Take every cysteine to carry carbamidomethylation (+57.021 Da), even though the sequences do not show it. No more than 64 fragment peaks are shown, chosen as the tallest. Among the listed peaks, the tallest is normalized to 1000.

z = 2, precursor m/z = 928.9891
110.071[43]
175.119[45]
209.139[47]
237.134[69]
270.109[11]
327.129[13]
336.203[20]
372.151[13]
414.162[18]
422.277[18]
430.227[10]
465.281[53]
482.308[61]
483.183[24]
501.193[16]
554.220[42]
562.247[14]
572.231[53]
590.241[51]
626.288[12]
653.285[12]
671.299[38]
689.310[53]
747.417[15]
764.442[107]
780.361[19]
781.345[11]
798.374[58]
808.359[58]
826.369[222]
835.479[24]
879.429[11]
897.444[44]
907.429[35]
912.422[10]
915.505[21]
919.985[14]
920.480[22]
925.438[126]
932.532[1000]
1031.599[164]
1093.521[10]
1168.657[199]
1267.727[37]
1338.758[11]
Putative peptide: EASGSSAVHVPAPGGAPPIR
Confidence in the match: 90%
Modifications: none; Error: +5.2 ppm; Backbone bonds with an ion: 9 of 19; Organism: Homo sapiens
Peak assignments:
175.119	y1+ +R
482.308	y4+ +PPI
764.442	y8+
835.479	y9+ +A
932.532	y10+ +P
1031.599	y11+ +V
1168.657	y12+ +H
1267.727	y13+ +V
1338.758	y14+ +A
590.241	b7+
689.310	b8+ +V
826.369	b9+ +H
925.438	b10+ +V
1093.521	b12+ +PA
465.281	y4-NH3+
747.417	y8-NH3+
915.505	y10-NH3+
270.109	b3-H2O+
327.129	b4-H2O+
414.162	b5-H2O+
501.193	b6-H2O+
572.231	b7-H2O+
671.299	b8-H2O+
808.359	b9-H2O+
907.429	b10-H2O+
562.247	a7+
798.374	a9+
897.444	a10+
919.985	precursor-H2O++
920.480	precursor-NH3++
209.139	internal VH-CO
237.134	internal VH
336.203	internal VHV
110.071	imm(H)

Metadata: Derived from Homo sapiens. Ions fragmented via HCD.